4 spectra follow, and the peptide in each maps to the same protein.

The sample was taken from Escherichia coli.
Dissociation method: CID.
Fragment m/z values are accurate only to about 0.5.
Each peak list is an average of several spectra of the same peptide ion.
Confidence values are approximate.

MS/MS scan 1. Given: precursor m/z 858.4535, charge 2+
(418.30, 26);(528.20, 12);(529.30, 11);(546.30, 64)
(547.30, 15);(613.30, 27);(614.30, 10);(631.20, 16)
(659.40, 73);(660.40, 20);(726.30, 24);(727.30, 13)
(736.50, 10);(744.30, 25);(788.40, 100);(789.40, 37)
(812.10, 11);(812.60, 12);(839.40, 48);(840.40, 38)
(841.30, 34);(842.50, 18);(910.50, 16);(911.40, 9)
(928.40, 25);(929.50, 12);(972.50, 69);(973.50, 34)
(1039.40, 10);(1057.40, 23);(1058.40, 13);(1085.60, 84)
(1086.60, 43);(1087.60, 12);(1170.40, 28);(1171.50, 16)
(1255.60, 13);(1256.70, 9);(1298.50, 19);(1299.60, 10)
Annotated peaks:
- 418.30: y3 +QDR
- 546.30: y4 +Q
- 659.40: y5 +I
- 788.40: y6 +E
- 972.50: y8 +LA
- 1085.60: y9 +L
- 1255.60: y11 +GI
- 736.50: y13++ +TD
- 631.20: b6
- 744.30: b7 +L
- 928.40: b9 +LA
- 1057.40: b10 +E
- 1170.40: b11 +I
- 1298.50: b12 +Q
- 528.20: y4-H2O
- 613.30: b6-H2O
- 726.30: b7-H2O
- 839.40: b8-H2O
- 910.50: b9-H2O
- 1039.40: b10-H2O
- 547.30: y4 isotope
- 614.30: b6-H2O isotope
- 660.40: y5 isotope
- 727.30: b7-H2O isotope
- 789.40: y6 isotope
- 911.40: b9-H2O isotope
- 929.50: b9 isotope
- 973.50: y8 isotope
- 1058.40: b10 isotope
- 1086.60: y9 isotope
- 1171.50: b11 isotope
- 1256.70: y11 isotope
- 1299.60: b12 isotope
Rank 1: LMTDGILLAEIQQDR [0.99]

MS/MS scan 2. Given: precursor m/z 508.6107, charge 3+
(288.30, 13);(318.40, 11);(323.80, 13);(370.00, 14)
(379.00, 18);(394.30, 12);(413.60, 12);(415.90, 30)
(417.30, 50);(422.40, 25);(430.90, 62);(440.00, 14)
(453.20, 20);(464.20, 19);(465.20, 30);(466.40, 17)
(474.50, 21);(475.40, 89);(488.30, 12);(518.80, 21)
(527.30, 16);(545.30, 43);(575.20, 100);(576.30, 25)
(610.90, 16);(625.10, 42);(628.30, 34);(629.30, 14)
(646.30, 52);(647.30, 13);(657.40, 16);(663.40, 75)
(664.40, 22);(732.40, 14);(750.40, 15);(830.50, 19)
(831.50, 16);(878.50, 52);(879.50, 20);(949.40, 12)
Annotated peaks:
- 417.30: y3 +NQR
- 488.30: y4 +A
- 575.20: y5 +S
- 288.30: y5++
- 646.30: y6 +A
- 323.80: y6++
- 657.40: y12++
- 453.20: b4
- 663.40: b6 +PI
- 750.40: b7 +S
- 878.50: b8 +Q
- 440.00: b8++
- 949.40: b9 +A
- 475.40: b9++
- 518.80: b10++ +S
- 628.30: y6-H2O
- 527.30: y10-H2O++
- 732.40: b7-H2O
- 545.30: b11-H2O++
- 430.90: b8-H2O++ or y8++
- 576.30: y5 isotope
- 647.30: y6 isotope
- 664.40: b6 isotope
- 879.50: b8 isotope
Rank 1: LPIEPISQASANQR [0.99]

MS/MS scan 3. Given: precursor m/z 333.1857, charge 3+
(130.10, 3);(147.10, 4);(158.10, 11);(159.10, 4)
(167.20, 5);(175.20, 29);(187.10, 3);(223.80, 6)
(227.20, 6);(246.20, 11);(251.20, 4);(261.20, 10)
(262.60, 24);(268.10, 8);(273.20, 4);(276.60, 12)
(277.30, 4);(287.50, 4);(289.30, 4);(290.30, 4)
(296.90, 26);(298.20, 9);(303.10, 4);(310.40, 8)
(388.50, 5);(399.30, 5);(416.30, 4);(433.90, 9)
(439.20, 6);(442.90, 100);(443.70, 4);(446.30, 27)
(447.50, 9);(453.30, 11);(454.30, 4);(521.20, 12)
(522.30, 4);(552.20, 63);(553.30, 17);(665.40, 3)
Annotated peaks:
- 175.20: y1 +R
- 246.20: y2 +A
- 167.20: y3++ +S
- 446.30: y4 +I
- 223.80: y4++
- 273.20: y5++ +V
- 399.30: y7++ +HD
- 442.90: y8++ +S
- 453.30: b4
- 227.20: b4++
- 552.20: b5 +V
- 276.60: b5++
- 665.40: b6 +I
- 158.10: y1-NH3
- 433.90: y8-H2O++
- 454.30: b4 isotope
- 553.30: b5 isotope
Rank 1: ISHDVISAR [0.99]

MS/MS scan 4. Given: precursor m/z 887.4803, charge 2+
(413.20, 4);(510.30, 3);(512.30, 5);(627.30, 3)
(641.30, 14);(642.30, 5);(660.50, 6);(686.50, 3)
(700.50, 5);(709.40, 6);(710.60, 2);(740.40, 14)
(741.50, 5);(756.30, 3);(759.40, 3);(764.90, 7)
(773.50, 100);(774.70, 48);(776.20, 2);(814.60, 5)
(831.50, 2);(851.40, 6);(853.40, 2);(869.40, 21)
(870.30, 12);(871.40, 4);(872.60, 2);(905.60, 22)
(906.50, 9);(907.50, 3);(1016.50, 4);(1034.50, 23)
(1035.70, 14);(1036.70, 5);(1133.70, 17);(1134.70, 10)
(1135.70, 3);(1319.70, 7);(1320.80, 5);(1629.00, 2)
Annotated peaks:
- 510.30: y4
- 709.40: y6 +AQ
- 905.60: y8 +PV
- 1034.50: y9 +E
- 1133.70: y10 +V
- 1319.70: y11 +W
- 660.50: y11++
- 773.50: y13++ +PE
- 641.30: b5
- 740.40: b6 +V
- 869.40: b7 +E
- 1016.50: y9-H2O
- 851.40: b7-H2O
- 642.30: b5 isotope
- 710.60: y6 isotope
- 741.50: b6 isotope
- 870.30: b7 isotope
- 906.50: y8 isotope
- 1035.70: y9 isotope
- 1134.70: y10 isotope
- 1320.80: y11 isotope
Rank 1: IDPEWVEPVAQHLIK [0.99]

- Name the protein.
  ATP-dependent RNA helicase HrpA (hrpA, P43329).

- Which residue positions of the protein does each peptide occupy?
  LMTDGILLAEIQQDR (172-186), LPIEPISQASANQR (383-396), IDPEWVEPVAQHLIK (687-701), ISHDVISAR (803-811).

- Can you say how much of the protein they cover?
  53 of 1300 amino acid residues (4%).